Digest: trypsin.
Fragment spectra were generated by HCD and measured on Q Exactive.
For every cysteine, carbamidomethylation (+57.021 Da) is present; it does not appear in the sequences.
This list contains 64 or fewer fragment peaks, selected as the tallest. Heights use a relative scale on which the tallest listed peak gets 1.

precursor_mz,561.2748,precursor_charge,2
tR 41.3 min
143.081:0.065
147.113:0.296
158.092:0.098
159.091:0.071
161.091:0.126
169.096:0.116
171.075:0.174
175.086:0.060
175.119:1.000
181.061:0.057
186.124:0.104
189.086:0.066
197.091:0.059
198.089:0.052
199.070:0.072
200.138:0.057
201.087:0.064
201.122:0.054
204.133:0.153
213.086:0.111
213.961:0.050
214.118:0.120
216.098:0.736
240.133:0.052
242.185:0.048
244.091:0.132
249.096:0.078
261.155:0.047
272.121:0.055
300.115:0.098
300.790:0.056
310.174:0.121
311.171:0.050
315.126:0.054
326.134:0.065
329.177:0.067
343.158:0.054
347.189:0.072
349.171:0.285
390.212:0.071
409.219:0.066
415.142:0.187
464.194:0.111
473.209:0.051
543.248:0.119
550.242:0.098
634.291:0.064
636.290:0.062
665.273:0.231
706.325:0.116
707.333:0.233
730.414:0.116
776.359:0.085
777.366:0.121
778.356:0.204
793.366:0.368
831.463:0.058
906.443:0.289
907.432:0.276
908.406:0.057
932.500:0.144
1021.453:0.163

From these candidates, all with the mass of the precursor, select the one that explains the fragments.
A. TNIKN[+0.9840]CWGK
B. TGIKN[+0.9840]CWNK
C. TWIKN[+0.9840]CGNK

A, i.e. TNIKN[+0.9840]CWGK. Matched b and y ion counts: 9 for A, 2 for B and 2 for C.

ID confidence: firm, 98%
Ions assigned: 147.11 y1; 159.09 Imm-W; 186.12 y2-H2O; 198.09 b2-H2O; 199.07 b2-NH3; 204.13 y2; 216.10 b2; 311.17 b3-H2O; 329.18 b3; 390.21 y3; 550.24 y4; 665.27 y5; 793.37 y6; 906.44 y7